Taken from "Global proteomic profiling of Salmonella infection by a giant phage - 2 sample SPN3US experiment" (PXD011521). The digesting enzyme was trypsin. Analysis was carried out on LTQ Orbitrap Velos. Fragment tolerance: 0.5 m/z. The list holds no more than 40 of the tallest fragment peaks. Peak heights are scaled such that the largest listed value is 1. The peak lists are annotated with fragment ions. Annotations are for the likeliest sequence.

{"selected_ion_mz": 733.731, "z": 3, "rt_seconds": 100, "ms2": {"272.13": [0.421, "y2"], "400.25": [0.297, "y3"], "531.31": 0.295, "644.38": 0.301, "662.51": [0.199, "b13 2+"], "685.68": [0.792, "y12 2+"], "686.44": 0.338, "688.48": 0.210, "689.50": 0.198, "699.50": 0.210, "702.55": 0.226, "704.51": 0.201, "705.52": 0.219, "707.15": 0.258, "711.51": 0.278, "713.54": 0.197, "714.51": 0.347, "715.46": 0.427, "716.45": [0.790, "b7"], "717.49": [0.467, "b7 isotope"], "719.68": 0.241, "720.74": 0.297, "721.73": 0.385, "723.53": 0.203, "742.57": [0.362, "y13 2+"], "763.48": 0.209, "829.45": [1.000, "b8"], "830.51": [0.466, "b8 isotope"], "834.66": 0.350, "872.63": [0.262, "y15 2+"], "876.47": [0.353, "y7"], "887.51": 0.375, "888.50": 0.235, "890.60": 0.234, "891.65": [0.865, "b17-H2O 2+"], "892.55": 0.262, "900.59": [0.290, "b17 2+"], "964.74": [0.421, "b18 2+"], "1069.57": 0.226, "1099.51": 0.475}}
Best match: VAGEVFILPLNAVM[Oxidation]ESLQPR
Confidence: good, 90%
Modifications: oxidation on M14; Chemical formula: C99H163N25O29S; Bond coverage: 6 of 19; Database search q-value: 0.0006; Observed mass: 2198.171 Da; Order not fixed by the main ion series: V1-V5, F6-I7, P9-V13, M14-L17, P19-R20